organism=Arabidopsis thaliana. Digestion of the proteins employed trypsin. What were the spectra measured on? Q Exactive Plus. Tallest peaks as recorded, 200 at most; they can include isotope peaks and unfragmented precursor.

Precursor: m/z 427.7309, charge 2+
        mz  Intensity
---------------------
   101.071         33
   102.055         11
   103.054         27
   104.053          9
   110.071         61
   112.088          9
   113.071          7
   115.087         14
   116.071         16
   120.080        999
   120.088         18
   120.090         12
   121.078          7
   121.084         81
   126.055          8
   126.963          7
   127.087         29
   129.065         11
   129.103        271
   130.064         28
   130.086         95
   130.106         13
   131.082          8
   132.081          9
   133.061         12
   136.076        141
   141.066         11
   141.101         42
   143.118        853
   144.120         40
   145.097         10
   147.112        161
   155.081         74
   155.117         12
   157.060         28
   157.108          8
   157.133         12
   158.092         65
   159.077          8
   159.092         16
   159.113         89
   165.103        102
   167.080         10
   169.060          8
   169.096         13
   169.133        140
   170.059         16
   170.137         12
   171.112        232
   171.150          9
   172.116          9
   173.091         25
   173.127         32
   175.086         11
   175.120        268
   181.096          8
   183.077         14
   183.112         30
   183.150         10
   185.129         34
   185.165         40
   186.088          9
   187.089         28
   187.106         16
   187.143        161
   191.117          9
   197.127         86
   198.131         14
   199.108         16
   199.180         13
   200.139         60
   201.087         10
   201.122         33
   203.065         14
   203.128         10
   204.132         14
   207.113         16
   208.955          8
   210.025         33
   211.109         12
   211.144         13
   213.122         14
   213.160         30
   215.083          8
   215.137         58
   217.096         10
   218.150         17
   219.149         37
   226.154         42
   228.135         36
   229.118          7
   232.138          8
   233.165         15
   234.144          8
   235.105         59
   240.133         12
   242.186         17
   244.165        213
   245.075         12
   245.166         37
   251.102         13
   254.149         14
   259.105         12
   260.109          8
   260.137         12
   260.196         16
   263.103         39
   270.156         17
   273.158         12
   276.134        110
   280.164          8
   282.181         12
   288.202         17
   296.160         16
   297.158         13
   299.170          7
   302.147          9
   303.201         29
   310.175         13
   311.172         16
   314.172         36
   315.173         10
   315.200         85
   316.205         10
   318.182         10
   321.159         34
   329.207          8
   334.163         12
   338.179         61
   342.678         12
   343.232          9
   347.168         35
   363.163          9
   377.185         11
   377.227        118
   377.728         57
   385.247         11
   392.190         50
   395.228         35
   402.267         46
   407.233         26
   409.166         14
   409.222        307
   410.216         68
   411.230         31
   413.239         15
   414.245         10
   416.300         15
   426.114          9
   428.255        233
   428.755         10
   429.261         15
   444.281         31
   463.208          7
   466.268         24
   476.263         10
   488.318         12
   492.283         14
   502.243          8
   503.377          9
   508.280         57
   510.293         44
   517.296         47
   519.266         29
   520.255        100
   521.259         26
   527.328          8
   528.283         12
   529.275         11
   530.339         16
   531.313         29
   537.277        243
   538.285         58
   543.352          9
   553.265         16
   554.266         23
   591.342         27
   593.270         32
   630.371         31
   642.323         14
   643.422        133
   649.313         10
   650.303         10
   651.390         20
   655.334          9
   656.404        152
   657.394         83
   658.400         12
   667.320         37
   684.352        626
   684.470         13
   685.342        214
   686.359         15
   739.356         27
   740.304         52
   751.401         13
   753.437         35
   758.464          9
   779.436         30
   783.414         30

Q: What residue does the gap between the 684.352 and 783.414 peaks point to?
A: A gap of 99.062 fits valine (V), residue mass 99.068.

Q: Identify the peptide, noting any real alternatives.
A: AVFQAYR, 99%

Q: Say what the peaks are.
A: 101.071 = immonium Q; 112.088 = immonium R-17; 120.080 = immonium F; 136.076 = immonium Y; 143.118 = a2; 144.120 = a2 M+1; 157.108 = y1-18; 158.092 = y1-17; 171.112 = b2; 172.116 = b2 M+1; 175.120 = y1; 276.134 = int FQ; 318.182 = b3; 321.159 = y2-17; 334.163 = y5-17^2; 338.179 = y2; 342.678 = y5^2; 347.168 = int FQA; 363.163 = int QAY; 392.190 = y3-17; 409.222 = y3; 519.266 = y4-18; 520.255 = y4-17; 521.259 = y4-17 M+1; 537.277 = y4; 538.285 = y4 M+1; 667.320 = y5-17; 684.352 = y5; 783.414 = y6

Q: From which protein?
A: Mitochondrial import inner membrane translocase subunit PAM16 like 2 (PAM16L2, Q93VV9), residues 20 to 26 (other genes whose proteins hold it: 2).